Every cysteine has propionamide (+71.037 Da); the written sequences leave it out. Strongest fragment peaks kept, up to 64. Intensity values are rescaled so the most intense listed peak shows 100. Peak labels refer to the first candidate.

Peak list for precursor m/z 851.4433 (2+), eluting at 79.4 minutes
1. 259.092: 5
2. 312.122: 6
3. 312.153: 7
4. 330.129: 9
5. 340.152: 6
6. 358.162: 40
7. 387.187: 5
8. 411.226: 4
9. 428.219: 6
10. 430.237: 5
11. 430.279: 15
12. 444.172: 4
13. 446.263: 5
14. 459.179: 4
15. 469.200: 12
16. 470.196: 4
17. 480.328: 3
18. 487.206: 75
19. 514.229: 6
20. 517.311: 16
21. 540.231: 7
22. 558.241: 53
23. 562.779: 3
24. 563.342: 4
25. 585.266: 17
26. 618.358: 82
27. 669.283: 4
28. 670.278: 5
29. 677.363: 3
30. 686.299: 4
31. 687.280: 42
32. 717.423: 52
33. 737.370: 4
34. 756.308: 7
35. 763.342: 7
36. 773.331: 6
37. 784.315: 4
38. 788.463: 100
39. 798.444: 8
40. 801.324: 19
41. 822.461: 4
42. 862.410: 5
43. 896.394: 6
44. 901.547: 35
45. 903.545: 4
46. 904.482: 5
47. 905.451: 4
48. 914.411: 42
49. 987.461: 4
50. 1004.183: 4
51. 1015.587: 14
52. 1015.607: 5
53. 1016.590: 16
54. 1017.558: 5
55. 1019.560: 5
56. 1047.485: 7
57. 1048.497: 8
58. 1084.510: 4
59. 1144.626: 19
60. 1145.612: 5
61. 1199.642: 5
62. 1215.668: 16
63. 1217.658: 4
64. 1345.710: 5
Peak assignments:
ion	m/z
y_6	763.342
y_7	862.410
y_9	1047.485
b_3-H2O	312.153
b_4-H2O	411.226
b_8-H2O	822.461
y_9 M+1	1048.497
Top hit: DITVILNAVNAECQK
Match confidence: possible
Runners-up: none
Measured neutral mass: 1700.872 Da

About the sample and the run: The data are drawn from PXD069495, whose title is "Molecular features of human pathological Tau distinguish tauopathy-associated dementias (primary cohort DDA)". Organism of origin: Homo sapiens. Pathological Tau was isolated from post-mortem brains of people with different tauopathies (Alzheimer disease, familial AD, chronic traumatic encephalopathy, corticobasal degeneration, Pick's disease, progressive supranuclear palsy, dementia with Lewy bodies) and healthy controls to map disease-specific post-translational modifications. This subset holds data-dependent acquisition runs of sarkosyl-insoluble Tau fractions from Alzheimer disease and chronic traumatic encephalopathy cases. Recorded for this sample: material: cerebral cortex; clinical group: chronic traumatic encephalopathy; extract: sarkosyl-insoluble fraction. Cleaved with trypsin. MS instrument: timsTOF Pro.